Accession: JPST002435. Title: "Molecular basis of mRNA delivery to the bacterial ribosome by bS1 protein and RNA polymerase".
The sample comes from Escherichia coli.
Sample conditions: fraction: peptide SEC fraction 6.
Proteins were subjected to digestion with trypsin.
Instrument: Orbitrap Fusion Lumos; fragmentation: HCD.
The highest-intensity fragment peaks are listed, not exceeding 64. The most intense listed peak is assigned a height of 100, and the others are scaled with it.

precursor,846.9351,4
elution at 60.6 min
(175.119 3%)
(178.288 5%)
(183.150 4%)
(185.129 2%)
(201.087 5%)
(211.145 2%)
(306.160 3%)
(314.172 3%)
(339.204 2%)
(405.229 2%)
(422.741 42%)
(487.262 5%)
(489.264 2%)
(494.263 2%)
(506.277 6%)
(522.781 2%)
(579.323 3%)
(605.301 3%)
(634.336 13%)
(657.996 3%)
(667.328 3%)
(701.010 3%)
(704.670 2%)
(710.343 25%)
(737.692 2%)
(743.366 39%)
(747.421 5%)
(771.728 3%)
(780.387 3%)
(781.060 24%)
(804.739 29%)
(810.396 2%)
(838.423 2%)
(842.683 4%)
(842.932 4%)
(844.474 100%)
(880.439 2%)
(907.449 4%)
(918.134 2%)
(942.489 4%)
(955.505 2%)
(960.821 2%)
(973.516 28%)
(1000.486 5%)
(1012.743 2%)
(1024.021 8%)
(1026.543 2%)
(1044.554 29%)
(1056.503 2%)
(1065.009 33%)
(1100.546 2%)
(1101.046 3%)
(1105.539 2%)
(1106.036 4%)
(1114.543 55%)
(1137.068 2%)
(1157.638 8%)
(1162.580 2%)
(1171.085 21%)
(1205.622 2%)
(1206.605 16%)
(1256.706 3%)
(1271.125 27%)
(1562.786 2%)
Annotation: 175.12 [y1+ +R], 306.16 [y2+ +M], 405.23 [y3+ +V], 506.28 [y4+ +T], 634.34 [y5+ +Q], 747.42 [y6+ +I], 844.47 [y7+ +P], 422.74 [y7++], 973.52 [y8+ +E], 487.26 [y8++], 1044.55 [y9+ +A], 522.78 [y9++], 1157.64 [y10+ +L], 579.32 [y10++], 1256.71 [y11+ +V], 489.26 [b8++], 1205.62 [b10+ +LD], 1562.79 [b13+ +ELD], 907.45 [b15++ +HN], 605.30 [b15+++], 1000.49 [b16++ +W], 667.33 [b16+++], 1065.01 [b17++ +E], 710.34 [b17+++], 1114.54 [b18++ +V], 743.37 [b18+++], 1171.09 [b19++ +L], 781.06 [b19+++], 1206.61 [b20++ +A], 804.74 [b20+++], 1271.13 [b21++ +E], 955.51 [y8-H2O+], 1026.54 [y9-H2O+], 1056.50 [b17-NH3++], 1105.54 [b18-H2O++], 1106.04 [b18-NH3++], 1162.58 [b19-NH3++], 842.68 [parent-NH3++++], 183.15 [internal PI-CO], 185.13 [internal LA], 201.09 [internal AE], 211.15 [internal PI], 314.17 [internal LAE], 339.20 [internal PIQ], 842.93 [parent-NH3++++ isotope]
Possible peptides: {"LEVNRDHLLDELDHNWEVLAEPIQTVMR": "99%"}
Monoisotopic mass: 3383.6932 Da
Error: +5.3 ppm
Source protein: Adenylosuccinate lyase (purB, P0AB89)
Residues: 367-394
Organism: Escherichia coli